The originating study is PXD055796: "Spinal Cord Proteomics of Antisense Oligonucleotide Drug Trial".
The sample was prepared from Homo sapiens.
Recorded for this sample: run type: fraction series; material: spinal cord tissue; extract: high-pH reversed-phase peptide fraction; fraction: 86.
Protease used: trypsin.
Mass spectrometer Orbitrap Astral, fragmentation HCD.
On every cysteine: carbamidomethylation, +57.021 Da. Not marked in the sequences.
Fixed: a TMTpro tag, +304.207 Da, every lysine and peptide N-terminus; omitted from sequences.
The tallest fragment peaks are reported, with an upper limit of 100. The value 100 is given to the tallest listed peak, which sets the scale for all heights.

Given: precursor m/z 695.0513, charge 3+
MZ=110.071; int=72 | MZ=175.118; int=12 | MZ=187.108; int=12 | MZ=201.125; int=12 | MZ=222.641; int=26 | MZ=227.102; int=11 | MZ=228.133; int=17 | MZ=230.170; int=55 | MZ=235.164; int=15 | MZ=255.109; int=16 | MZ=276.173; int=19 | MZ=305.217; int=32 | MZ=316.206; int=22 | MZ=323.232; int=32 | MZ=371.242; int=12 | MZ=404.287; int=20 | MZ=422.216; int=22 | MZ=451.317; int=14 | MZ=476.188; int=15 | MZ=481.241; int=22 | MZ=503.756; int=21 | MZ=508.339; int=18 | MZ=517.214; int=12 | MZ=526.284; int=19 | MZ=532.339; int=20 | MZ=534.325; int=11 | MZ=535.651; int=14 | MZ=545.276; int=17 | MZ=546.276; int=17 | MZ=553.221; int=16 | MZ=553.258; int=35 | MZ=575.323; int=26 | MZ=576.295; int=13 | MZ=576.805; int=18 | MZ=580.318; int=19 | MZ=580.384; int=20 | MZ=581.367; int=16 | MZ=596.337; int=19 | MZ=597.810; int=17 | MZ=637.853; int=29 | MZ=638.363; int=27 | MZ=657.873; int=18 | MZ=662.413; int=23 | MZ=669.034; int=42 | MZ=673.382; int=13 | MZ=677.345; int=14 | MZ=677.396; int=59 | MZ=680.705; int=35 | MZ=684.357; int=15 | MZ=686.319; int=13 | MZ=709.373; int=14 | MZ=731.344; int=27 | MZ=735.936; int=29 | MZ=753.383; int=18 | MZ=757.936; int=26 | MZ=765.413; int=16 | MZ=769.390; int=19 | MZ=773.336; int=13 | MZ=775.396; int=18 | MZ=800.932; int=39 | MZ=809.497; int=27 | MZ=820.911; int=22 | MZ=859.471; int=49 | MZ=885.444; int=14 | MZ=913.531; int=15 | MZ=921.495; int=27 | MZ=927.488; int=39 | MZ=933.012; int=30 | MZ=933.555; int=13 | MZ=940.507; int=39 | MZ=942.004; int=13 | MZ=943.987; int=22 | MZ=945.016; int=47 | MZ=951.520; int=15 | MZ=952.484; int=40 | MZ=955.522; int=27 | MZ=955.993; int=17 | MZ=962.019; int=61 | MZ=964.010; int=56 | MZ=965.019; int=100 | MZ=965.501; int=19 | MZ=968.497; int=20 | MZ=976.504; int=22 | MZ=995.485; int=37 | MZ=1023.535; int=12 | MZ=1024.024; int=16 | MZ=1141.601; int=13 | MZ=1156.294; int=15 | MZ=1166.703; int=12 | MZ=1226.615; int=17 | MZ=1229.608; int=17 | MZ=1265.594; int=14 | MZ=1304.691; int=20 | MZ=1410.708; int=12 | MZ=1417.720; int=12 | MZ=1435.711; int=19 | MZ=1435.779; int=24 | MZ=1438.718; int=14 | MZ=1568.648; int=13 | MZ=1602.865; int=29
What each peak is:
ion	m/z
y1	175.12
y6	769.39
y8	995.49
y9^2	576.30
b2	532.34
b9^2	657.87
b11^2	757.94
y10-NH3	1265.59
y12-NH3	1435.71
immonium H	110.07
Candidates, best first:
#1 VQVAVMRPEVTHQER	90%
Monoisotopic mass: 2082.1329 Da; Explained intensity: 11%; Source protein: Isoform 2 of Semaphorin-4D (SEMA4D, Q92854-2); Protein positions: 690-704; Protein's organism: Homo sapiens; Precursor neutral mass: 2082.132 Da